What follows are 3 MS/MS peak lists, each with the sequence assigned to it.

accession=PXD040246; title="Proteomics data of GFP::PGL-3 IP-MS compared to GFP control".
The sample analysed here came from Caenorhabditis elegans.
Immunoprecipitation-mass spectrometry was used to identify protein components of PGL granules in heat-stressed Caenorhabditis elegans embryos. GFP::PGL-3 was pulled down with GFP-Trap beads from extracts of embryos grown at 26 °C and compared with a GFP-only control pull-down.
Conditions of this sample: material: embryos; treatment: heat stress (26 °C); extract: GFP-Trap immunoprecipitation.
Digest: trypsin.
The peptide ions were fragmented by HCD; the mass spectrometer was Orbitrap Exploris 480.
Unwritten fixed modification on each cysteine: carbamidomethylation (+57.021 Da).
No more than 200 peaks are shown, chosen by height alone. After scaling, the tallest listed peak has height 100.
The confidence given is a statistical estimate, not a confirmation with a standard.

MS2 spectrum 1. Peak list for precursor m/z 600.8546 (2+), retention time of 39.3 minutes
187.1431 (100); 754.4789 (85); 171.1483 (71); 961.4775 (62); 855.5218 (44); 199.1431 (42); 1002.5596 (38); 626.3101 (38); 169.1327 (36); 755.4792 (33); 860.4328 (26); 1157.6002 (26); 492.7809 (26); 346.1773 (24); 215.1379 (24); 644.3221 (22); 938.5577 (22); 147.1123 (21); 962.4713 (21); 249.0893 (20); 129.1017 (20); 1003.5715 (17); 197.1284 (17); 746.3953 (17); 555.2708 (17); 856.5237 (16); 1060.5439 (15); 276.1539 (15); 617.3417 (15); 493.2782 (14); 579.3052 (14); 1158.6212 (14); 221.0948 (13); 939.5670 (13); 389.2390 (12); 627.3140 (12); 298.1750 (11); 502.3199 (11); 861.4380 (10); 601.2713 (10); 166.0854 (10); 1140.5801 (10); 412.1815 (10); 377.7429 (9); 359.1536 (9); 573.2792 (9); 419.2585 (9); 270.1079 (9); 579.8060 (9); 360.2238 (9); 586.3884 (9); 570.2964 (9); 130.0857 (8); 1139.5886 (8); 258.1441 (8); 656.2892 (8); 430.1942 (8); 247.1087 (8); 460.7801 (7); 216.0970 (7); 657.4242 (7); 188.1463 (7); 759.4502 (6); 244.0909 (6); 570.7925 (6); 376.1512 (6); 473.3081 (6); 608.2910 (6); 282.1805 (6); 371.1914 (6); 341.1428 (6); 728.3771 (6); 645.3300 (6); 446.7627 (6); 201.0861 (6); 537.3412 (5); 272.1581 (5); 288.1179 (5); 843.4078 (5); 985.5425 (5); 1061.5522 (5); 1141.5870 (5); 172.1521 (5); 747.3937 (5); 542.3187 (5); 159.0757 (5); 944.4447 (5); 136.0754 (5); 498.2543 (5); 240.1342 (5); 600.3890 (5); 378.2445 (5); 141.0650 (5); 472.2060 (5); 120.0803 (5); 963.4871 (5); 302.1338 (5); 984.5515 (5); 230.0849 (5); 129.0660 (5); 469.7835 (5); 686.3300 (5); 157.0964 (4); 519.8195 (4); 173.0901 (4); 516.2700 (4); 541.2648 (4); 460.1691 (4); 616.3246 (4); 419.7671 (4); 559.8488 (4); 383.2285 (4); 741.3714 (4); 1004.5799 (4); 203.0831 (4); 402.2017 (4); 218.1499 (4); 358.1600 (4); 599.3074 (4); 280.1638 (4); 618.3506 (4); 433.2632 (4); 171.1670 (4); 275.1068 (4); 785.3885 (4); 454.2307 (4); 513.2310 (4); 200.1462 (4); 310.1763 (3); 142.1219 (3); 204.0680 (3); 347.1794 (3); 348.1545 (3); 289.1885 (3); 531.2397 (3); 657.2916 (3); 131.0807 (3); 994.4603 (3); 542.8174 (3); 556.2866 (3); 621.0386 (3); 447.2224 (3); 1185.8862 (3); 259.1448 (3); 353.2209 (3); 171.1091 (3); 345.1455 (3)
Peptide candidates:
* VVM(+15.99)TPALLAAAK - 99%
Peak assignments: 129.1017: y1-H2O+, 130.0857: y1-NH3+, 147.1123: y1+, 171.1483: a2+, 172.1521: a2+ isotope, 199.1431: b2+, 200.1462: b2+ isotope, 218.1499: y2+, 272.1581: y3-NH3+, 282.1805: b3-CH4SO+, 289.1885: y3+, 346.1773: b3+, 347.1794: b3+ isotope, 348.1545: internal-VM(+15.99)T, 360.2238: y4+, 377.7429: y8++, 378.2445: y8++ isotope, 383.2285: b4-CH4SO+, 419.2585: y9-H2O++, 447.2224: b4+, 473.3081: y5+, 492.7809: y10-H2O++, 493.2782: y10-H2O++ isotope, 542.3187: y11-H2O++, 542.8174: y11-H2O++ isotope, 586.3884: y6+, 657.4242: y7+, 754.4789: y8+, 755.4792: y8+ isotope, 855.5218: y9+, 856.5237: y9+ isotope, 938.5577: y10-CH4SO+, 939.5670: y10-CH4SO+ isotope, 984.5515: y10-H2O+, 985.5425: y10-NH3+, 1002.5596: y10+, 1003.5715: y10+ isotope, 1004.5799: y10+ 2nd isotope

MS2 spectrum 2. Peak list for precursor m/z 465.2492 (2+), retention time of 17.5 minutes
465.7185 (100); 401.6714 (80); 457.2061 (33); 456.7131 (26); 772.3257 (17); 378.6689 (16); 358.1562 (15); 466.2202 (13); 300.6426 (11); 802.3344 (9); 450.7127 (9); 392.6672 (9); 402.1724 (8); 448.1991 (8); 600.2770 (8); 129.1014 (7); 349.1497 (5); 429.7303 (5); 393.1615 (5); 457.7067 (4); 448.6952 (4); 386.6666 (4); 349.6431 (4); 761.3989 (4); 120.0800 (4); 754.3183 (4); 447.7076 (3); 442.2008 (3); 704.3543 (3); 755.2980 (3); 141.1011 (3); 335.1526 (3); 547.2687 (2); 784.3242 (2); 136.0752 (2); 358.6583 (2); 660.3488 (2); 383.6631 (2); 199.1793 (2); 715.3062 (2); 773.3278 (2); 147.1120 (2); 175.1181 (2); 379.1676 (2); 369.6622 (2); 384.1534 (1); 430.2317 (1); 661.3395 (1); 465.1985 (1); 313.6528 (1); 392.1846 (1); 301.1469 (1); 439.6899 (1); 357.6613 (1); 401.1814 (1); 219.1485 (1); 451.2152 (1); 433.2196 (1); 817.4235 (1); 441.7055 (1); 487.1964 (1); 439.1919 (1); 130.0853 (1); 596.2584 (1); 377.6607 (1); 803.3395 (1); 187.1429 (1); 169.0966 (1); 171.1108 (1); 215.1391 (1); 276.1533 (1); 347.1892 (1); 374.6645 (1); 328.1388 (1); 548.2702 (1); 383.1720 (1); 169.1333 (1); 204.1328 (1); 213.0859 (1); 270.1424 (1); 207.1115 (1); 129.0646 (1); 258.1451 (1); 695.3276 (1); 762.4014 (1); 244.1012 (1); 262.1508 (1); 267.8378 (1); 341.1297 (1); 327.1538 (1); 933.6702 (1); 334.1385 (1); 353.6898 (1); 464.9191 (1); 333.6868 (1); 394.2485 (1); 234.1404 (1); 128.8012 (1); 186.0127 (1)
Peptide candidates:
* APTLAEAEK - 90%
Peak assignments: 129.1014: y1-H2O+, 130.0853: y1-NH3+, 141.1011: a2+, 147.1120: y1+, 169.0966: b2+, 258.1451: y2-H2O+, 270.1424: b3+, 276.1533: y2+, 347.1892: y3+, 429.7303: y8++, 430.2317: y8++ isotope, 547.2687: y5+, 548.2702: y5+ isotope, 660.3488: y6+, 761.3989: y7+, 762.4014: y7+ isotope

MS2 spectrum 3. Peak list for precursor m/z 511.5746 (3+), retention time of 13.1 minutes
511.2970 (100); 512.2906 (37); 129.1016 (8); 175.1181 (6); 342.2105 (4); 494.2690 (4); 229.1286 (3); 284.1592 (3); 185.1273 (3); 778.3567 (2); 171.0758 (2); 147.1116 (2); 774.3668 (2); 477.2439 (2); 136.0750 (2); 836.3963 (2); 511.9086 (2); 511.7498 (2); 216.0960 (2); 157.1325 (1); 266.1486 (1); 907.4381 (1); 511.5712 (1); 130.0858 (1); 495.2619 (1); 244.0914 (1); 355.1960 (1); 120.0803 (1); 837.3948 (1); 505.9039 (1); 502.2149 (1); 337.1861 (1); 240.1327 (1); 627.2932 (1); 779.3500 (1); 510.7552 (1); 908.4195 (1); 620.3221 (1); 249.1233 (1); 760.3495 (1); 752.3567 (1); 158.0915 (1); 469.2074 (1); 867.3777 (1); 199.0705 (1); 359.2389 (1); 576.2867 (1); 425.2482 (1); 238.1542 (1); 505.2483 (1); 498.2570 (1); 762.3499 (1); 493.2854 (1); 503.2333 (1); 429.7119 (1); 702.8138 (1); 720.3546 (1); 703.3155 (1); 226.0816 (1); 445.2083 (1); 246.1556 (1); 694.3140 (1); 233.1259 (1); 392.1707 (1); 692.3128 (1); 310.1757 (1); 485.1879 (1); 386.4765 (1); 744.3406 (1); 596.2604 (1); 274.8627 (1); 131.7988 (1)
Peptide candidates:
* KEEDEKFESTYK - 99%
Peak assignments: 120.0803: imm F, 129.1016: y1-H2O+, 130.0858: y1-NH3+, 136.0750: imm Y, 147.1116: y1+, 240.1327: b2-H2O+, 310.1757: y2+, 485.1879: b4-NH3+, 498.2570: y4+, 502.2149: b4+, 505.9039: precursor-NH3+++, 627.2932: y5+, 702.8138: y11++, 703.3155: y11++ isotope, 774.3668: y6+